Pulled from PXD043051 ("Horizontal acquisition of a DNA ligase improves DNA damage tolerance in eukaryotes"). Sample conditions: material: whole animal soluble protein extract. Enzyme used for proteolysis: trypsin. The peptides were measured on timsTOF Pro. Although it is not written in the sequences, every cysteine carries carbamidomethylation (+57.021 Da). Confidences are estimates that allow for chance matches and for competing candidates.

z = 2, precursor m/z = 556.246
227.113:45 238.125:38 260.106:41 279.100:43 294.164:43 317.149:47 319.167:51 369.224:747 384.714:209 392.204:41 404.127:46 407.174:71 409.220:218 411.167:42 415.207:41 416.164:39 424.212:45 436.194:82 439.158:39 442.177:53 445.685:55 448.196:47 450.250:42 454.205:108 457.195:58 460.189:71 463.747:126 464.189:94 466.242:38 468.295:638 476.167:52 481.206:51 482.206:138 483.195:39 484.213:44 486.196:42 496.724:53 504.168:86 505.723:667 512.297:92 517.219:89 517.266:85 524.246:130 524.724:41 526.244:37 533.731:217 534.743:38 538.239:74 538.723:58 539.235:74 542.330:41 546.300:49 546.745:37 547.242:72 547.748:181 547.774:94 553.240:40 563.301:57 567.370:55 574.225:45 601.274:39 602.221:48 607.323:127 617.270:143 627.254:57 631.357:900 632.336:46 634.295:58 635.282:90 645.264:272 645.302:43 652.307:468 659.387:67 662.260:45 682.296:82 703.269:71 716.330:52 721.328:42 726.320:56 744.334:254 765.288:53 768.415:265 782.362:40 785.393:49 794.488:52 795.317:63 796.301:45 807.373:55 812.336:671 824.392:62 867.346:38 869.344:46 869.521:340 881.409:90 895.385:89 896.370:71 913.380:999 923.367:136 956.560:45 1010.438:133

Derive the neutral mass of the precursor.
The value is 1110.477 Da, the product of (m/z − 1.00728) and 2.

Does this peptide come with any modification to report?
Negative.

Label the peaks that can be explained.
CQD internal 404.13; y(3) 409.22; b(4)-H2O 442.18; y(7) 2+ 457.20; b(4) 460.19; y(8) 2+ 505.72; y(4) 524.25; p-H2O 2+ 547.24; PTCQD internal 602.22; y(5)-H2O 634.30; y(5)-NH3 635.28; y(5) 652.31; b(6) 703.27; PTCQDY internal 765.29; y(6)-NH3 795.32; y(6) 812.34; y(7) 913.38; y(8) 1010.44

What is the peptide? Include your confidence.
TPTCQDYAR (confident)

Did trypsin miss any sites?
Missed cleavages: none.

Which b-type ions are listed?
b4 and b6.

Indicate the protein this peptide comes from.
lysozyme (XAT740_LOCUS33081, A0A815JE94, Adineta ricciae), residues 274 to 282; the same sequence is also encoded elsewhere (other genes: 7).